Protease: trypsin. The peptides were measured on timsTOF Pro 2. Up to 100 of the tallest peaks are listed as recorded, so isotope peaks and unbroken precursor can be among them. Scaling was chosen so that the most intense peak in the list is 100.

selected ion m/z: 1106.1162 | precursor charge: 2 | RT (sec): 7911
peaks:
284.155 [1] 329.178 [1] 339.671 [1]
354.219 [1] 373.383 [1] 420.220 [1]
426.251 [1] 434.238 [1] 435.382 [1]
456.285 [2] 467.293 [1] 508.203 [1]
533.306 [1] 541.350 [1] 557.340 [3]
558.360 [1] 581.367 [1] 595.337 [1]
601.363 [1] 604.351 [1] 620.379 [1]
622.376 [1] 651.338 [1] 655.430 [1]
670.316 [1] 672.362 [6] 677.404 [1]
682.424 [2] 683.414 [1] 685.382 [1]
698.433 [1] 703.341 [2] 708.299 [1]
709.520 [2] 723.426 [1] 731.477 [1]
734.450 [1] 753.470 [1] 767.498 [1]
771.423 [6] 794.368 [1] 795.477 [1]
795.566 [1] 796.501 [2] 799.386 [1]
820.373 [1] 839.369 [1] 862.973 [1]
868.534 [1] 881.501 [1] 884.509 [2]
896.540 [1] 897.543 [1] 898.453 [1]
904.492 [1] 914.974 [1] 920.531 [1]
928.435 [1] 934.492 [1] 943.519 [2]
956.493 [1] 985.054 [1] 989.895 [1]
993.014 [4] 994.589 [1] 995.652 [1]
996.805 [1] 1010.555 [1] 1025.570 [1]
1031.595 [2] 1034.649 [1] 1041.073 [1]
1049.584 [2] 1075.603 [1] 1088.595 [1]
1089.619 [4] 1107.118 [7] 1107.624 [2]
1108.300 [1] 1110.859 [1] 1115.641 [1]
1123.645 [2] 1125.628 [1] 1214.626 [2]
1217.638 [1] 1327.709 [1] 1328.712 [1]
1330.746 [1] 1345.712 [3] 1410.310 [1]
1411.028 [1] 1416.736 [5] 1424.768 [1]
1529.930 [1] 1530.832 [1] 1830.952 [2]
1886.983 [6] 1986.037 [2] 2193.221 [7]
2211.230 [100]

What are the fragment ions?
456.285 → y4
557.340 → y5
672.362 → y6
771.423 → y7
884.509 → y8
1031.595 → y9
1088.595 → y10
1217.638 → y11
1345.712 → y12
1416.736 → y13
914.974 → y17^2
943.519 → y18^2
1049.584 → y20^2
581.367 → b6
682.424 → b7
994.589 → b10
1123.645 → b11
1327.709 → b13
934.492 → y18-18^2
1041.073 → y20-17^2
2211.230 → precursor
1328.712 → b13 iso1

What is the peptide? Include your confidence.
LLVGPTTLAQEGFLVDTPLAR, very high, 99%